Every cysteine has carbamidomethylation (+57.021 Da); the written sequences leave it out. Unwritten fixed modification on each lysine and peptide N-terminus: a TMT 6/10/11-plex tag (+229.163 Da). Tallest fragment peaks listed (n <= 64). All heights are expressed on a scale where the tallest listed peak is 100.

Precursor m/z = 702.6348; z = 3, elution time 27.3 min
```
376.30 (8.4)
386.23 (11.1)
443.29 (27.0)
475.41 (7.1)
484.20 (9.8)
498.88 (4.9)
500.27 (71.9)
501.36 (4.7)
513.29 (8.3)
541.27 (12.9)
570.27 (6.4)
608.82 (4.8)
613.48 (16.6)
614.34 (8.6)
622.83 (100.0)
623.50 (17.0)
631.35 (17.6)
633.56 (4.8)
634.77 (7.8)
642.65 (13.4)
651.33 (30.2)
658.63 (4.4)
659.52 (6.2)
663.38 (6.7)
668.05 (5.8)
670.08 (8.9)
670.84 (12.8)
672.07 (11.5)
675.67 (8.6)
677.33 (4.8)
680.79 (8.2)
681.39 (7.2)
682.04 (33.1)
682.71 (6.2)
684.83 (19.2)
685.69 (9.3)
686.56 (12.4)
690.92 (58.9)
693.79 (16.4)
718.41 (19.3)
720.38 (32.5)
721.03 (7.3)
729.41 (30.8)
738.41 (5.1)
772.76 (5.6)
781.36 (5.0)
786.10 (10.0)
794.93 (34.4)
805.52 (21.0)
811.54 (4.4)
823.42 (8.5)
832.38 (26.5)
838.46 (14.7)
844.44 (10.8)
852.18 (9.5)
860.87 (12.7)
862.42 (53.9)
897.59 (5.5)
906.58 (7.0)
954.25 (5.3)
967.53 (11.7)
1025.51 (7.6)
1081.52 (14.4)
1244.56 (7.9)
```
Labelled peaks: 386.23 (y3 +PNR) | 443.29 (y4 +G) | 500.27 (y5 +G) | 631.35 (y6 +M) | 718.41 (y7 +S) | 805.52 (y8 +S) | 862.42 (y9 +G) | 1025.51 (y10 +Y) | 513.29 (y10^2+) | 570.27 (y11^2+ +N) | 634.77 (y12^2+ +E) | 838.46 (b5) | 967.53 (b6 +E) | 1081.52 (b7 +N) | 541.27 (b7^2+) | 1244.56 (b8 +Y) | 622.83 (b8^2+) | 651.33 (b9^2+ +G) | 738.41 (b11^2+ +SS) | 832.38 (b13^2+ +MG) | 860.87 (b14^2+ +G) | 844.44 (y9-H2O) | 729.41 (b11-H2O^2+) | 794.93 (b12-H2O^2+) | 823.42 (b13-H2O^2+) | 501.36 (y5 isotope)
Best candidate: M[+15.9949]MDSQENYGSSMGGPNR
Chance of being right: 55%
Not ruled out: MM[+15.9949]DSQENYGSSMGGPNR [45%]
The peaks do not settle the modification site.
Organism: Homo sapiens

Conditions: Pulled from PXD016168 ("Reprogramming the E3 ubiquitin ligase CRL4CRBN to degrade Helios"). The sample was prepared from Homo sapiens. Experimental condition: run type: fraction series; strain: Jurkat; material: cells; health: T-cell acute lymphoblastic leukemia cell line; time: 4 hours; tmt channels: vehicle (DMSO) x3, ALV1 1 µM, ALV2 1 µM; fraction: 15. Digestion was done with trypsin. Spectra from Orbitrap Fusion Lumos, fragmentation method CID. Fragment masses are of low resolution, good to about 0.5 m/z.